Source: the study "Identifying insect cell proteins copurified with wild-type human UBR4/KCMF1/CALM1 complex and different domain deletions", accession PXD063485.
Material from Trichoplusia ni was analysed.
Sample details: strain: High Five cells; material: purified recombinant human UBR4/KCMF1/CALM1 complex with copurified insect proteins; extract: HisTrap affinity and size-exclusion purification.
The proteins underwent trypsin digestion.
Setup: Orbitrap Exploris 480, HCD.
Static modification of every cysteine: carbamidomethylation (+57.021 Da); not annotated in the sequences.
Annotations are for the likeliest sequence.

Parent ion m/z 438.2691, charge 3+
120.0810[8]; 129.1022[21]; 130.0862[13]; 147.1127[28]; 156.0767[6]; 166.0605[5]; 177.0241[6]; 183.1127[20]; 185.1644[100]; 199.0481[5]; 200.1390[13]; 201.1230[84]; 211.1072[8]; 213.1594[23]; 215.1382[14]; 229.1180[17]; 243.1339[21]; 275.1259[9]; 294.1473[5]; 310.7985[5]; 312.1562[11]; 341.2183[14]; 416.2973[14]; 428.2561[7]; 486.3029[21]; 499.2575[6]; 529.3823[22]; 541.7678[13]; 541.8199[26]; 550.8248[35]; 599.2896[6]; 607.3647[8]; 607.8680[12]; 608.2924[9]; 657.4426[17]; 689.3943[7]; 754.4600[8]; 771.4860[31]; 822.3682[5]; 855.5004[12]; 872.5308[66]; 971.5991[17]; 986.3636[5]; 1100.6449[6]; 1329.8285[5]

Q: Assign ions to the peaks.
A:
y1-H2O: 129.1022
y1-NH3: 130.0862
y1: 147.1127
int VT-H2O: 183.1127
a2: 185.1644
y3-NH3 2+: 200.1390
int VT: 201.1230
int EV-H2O: 211.1072
b2: 213.1594
int IE-CO: 215.1382
int EV: 229.1180
int IE: 243.1339
y3: 416.2973
y7-NH3 2+: 428.2561
y8 2+: 486.3029
y4: 529.3823
y9-H2O 2+: 541.8199
y9 2+: 550.8248
y10 2+: 607.3647
y10 2+ iso1: 607.8680
y5: 657.4426
y6-NH3: 754.4600
y6: 771.4860
y7-NH3: 855.5004
y7: 872.5308
y8: 971.5991
y9: 1100.6449

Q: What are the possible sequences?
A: VIEVTNQLRLK - confident

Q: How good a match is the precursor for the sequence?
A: The error is -1.5 ppm relative to the theoretical m/z of 438.2698.

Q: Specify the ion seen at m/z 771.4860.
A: Peak m/z 771.4860 -> y6: the last 6 residues (NQLRLK), charge 1+.

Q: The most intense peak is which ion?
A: The ion a2 accounts for m/z 185.1644: the first 2 residues (VI), charge 1+, minus CO.

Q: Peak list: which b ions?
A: b2.